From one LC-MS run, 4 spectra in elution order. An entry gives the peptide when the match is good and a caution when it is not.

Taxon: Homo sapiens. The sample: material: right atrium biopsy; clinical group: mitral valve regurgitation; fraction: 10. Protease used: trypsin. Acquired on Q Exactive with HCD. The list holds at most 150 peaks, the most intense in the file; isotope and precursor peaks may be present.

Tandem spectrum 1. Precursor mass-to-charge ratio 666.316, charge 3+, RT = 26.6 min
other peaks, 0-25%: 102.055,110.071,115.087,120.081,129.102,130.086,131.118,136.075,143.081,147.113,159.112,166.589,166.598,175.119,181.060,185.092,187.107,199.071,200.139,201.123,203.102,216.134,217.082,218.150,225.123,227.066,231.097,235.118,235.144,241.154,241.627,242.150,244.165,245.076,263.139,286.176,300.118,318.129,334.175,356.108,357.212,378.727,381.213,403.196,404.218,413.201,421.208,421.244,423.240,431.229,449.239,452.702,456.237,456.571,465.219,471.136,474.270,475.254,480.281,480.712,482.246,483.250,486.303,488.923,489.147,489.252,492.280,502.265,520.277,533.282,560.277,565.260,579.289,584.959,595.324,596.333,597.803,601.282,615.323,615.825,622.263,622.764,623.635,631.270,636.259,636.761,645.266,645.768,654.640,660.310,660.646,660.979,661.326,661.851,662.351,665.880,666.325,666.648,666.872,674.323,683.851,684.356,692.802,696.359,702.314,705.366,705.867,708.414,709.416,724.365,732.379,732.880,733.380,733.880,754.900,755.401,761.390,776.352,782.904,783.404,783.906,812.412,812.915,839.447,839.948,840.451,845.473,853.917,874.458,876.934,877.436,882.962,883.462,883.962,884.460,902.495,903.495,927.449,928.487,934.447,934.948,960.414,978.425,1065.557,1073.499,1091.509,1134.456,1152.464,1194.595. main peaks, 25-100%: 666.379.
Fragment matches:
175.119	y_1 +R
482.246	y_4 +P[+15.9949]GH
241.627	y_4++
595.324	y_5 +L
708.414	y_6 +L
845.473	y_7 +H
423.240	y_7++
902.495	y_8 +G
1065.557	y_9 +Y
533.282	y_9++
1194.595	y_10 +E
597.803	y_10++
661.851	y_11++ +K
705.366	y_12++ +S
754.900	y_13++ +V
812.412	y_14++ +D
876.934	y_15++ +E
584.959	y_15+++
934.447	y_16++ +D
245.076	b_2 +ED
489.147	b_4 +ED
1152.464	b_10
645.266	b_11++ +H
465.219	y_4-NH3
696.359	y_12-H2O++
227.066	b_2-H2O
356.108	b_3-H2O
471.136	b_4-H2O
1134.456	b_10-H2O
636.259	b_11-H2O++
692.802	b_12-H2O++
102.055	a_1
217.082	a_2
660.310	prec-H2O+++
403.196	int KEY-H2O
421.208	int KEY
110.071	H immonium
136.075	Y immonium
483.250	y_4 isotope
636.761	b_11-H2O++ isotope
645.768	b_11++ isotope
660.646	prec-H2O+++ isotope
660.979	prec-H2O+++ 2nd isotope
662.351	y_11++ isotope
705.867	y_12++ isotope
709.416	y_6 isotope
755.401	y_13++ isotope
812.915	y_14++ isotope
877.436	y_15++ isotope
903.495	y_8 isotope
934.948	y_16++ isotope
Peptide: EDEDVSKEYGHLLP[+15.9949]GHR
Confidence: likely
Precursor neutral mass: 1995.926 Da

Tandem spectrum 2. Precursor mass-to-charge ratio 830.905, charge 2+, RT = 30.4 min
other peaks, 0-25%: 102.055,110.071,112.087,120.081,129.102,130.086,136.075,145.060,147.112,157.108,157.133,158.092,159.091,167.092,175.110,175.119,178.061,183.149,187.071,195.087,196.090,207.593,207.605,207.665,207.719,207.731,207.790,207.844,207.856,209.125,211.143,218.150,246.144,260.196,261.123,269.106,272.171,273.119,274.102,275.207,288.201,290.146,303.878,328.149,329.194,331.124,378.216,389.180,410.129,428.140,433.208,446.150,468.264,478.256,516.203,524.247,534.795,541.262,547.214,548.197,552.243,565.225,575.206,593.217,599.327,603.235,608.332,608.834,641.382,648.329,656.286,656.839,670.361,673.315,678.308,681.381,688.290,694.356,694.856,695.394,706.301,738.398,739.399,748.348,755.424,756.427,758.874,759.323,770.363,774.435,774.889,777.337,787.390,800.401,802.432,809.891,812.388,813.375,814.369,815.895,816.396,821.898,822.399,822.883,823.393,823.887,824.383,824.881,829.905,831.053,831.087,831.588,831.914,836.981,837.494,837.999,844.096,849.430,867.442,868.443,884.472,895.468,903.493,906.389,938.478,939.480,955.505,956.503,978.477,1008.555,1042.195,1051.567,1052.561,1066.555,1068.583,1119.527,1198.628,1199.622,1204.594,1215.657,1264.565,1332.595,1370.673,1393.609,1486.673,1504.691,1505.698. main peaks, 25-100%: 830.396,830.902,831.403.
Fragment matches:
175.119	y_1 +R
272.171	y_2 +P
329.194	y_3 +G
641.382	y_6 +GVR
755.424	y_8 +GG
378.216	y_8++
884.472	y_9 +E
955.505	y_10 +A
478.256	y_10++
1068.583	y_11 +L
534.795	y_11++
1215.657	y_12 +F
608.332	y_12++
694.356	y_14++ +GD
758.874	y_15++ +E
787.390	y_16++ +G
145.060	b_2 +SG
274.102	b_3 +E
331.124	b_4 +G
446.150	b_5 +D
593.217	b_6 +F
706.301	b_7 +L
777.337	b_8 +A
906.389	b_9 +E
1486.673	b_16
157.108	y_1-H2O
158.092	y_1-NH3
468.264	y_4-NH3
681.381	y_7-NH3
738.398	y_8-NH3
867.442	y_9-NH3
938.478	y_10-NH3
1051.567	y_11-NH3
1198.628	y_12-NH3
599.327	y_12-H2O++
656.839	y_13-H2O++
1370.673	y_14-NH3
428.140	b_5-H2O
575.206	b_6-H2O
688.290	b_7-H2O
759.323	b_8-H2O
565.225	a_6
678.308	a_7
821.898	prec-H2O++
830.902	prec++
187.071	int GE
433.208	int GDFL
102.055	E immonium
112.087	R-NH3 immonium
120.081	F immonium
608.834	y_12++ isotope
694.856	y_14++ isotope
739.399	y_8-NH3 isotope
756.427	y_8 isotope
822.399	prec-H2O++ isotope
831.403	prec++ isotope
868.443	y_9-NH3 isotope
939.480	y_10-NH3 isotope
956.503	y_10 isotope
1199.622	y_12-NH3 isotope
Peptide: SGEGDFLAEGGGVRGPR
Confidence: confident
Chemical formula: C69H109N23O25
Share of listed intensity explained: 69%
Precursor neutral mass: 1659.795 Da

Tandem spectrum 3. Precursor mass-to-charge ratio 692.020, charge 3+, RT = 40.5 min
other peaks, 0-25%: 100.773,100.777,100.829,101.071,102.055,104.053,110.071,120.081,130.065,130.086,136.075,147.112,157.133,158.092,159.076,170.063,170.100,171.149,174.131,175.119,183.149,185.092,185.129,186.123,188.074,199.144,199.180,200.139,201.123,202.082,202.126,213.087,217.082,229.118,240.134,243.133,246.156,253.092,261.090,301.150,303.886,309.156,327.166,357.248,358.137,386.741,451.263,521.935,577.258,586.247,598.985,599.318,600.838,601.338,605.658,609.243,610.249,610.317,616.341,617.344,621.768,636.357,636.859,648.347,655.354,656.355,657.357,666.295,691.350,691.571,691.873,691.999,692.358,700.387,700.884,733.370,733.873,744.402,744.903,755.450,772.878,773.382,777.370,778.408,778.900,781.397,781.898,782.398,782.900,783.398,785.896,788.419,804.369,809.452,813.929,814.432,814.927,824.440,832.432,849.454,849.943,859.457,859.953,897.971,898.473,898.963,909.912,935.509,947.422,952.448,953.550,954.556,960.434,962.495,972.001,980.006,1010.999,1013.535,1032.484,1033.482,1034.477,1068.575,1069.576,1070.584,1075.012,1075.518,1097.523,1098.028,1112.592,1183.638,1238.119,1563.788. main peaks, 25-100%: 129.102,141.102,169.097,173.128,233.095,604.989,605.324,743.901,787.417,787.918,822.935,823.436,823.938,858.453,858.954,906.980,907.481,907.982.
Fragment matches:
175.119	y_1 +R
386.741	y_6++
451.263	y_7++ +E
600.838	y_10++ +AVE
636.357	y_11++ +A
700.387	y_12++ +Q
743.901	y_13++ +S
787.417	y_14++ +S
822.935	y_15++ +A
858.453	y_16++ +A
906.980	y_17++ +P
604.989	y_17+++
261.090	b_2 +ME
158.092	y_1-NH3
755.450	y_6-NH3
1013.535	y_8-NH3
1183.638	y_10-NH3
778.408	y_14-H2O++
778.900	y_14-NH3++
813.929	y_15-H2O++
849.454	y_16-H2O++
849.943	y_16-NH3++
897.971	y_17-H2O++
898.473	y_17-NH3++
962.495	y_18-H2O++
777.370	b_15-NH3++
233.095	a_2
141.102	int PA-CO
159.076	int AS
169.097	int PA
201.123	int VE-CO
229.118	int VE
240.134	int PAA
243.133	int EL
327.166	int PAAS
101.071	Q immonium
102.055	E immonium
104.053	M immonium
170.100	int PA isotope
202.126	int VE-CO isotope
601.338	y_10++ isotope
605.324	y_17+++ isotope
605.658	y_17+++ 2nd isotope
636.859	y_11++ isotope
700.884	y_12++ isotope
744.402	y_13++ isotope
744.903	y_13++ 2nd isotope
787.918	y_14++ isotope
788.419	y_14++ 2nd isotope
814.432	y_15-H2O++ isotope
814.927	y_15-H2O++ 2nd isotope
823.436	y_15++ isotope
823.938	y_15++ 2nd isotope
824.440	y_15++ 3rd isotope
858.954	y_16++ isotope
859.457	y_16++ 2nd isotope
859.953	y_16++ 3rd isotope
907.481	y_17++ isotope
907.982	y_17++ 2nd isotope
Peptide: MEPAASSQAAVEELRTQVR at M+1
Confidence: confident
Chemical formula: C85H145N27O31S
Share of listed intensity explained: 73%
Precursor neutral mass: 2073.038 Da (M+1 peak)

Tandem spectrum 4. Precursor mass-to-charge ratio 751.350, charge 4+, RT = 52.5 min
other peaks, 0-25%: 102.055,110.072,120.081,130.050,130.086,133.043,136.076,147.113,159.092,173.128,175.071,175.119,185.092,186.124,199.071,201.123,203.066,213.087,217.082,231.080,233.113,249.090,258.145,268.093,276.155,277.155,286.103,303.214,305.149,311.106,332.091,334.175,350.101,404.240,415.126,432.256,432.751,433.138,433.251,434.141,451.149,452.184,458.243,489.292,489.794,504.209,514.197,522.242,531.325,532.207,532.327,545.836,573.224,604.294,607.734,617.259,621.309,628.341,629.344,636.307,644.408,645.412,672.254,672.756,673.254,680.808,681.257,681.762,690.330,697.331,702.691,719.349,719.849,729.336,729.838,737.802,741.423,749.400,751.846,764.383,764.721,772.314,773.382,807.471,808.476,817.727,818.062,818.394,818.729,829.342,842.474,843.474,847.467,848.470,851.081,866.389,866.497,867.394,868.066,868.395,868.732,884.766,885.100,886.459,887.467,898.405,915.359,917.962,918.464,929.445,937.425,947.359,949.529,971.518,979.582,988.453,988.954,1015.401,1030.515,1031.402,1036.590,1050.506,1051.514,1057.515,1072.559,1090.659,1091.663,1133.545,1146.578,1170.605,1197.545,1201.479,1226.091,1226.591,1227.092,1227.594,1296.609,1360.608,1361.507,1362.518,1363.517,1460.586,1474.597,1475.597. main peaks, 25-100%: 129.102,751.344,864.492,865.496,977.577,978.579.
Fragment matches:
175.119	y_1 +R
303.214	y_2 +K
432.256	y_3 +E
531.325	y_4 +V
644.408	y_5 +I
807.471	y_6 +Y
404.240	y_6++
864.492	y_7 +G
432.751	y_7++
977.577	y_8 +I
489.292	y_8++
1090.659	y_9 +I
545.836	y_9++
917.962	y_17++
764.383	y_20+++ +WNR
1226.091	y_21++ +C[+57.0215]
817.727	y_21+++
203.066	b_2 +DS
350.101	b_3 +M[+15.9949]
451.149	b_4 +T
847.467	y_7-NH3
286.103	b_3-CH4SO
332.091	b_3-H2O
433.138	b_4-H2O
532.207	b_5-H2O
947.359	b_17-NH3++
175.071	a_2
173.128	int TV-CO
185.092	int PD-CO
199.071	int SE-H2O
201.123	int TV
213.087	int PD
217.082	int SE
231.080	int M[+15.9949]T-H2O
249.090	int M[+15.9949]T
258.145	int EK
277.155	int YI
334.175	int IGY
617.259	int C[+57.0215]WNR
102.055	E immonium
133.043	C(cam) immonium
136.076	Y immonium
159.092	W immonium
433.251	y_7++ isotope
434.141	b_4-H2O isotope
489.794	y_8++ isotope
532.327	y_4 isotope
645.412	y_5 isotope
764.721	y_20+++ isotope
808.476	y_6 isotope
818.062	y_21+++ isotope
818.394	y_21+++ 2nd isotope
818.729	y_21+++ 3rd isotope
848.470	y_7-NH3 isotope
865.496	y_7 isotope
866.497	y_7 2nd isotope
918.464	y_17++ isotope
978.579	y_8 isotope
979.582	y_8 2nd isotope
1091.663	y_9 isotope
1226.591	y_21++ isotope
1227.092	y_21++ 2nd isotope
1227.594	y_21++ 3rd isotope
Peptide: DSM[+15.9949]TVC[+57.0215]WNRPDSDGGSEIIGYIVEKR at M+2
Confidence: likely
Alternative assignments: DSM[+15.9949]TVC[+57.0215]WN[+0.9840]RPDSDGGSEIIGYIVEKR at M+1 (unlikely)
Either deamidation, or the instrument picked a heavier isotope.
Precursor neutral mass: 3001.371 Da (M+2 peak)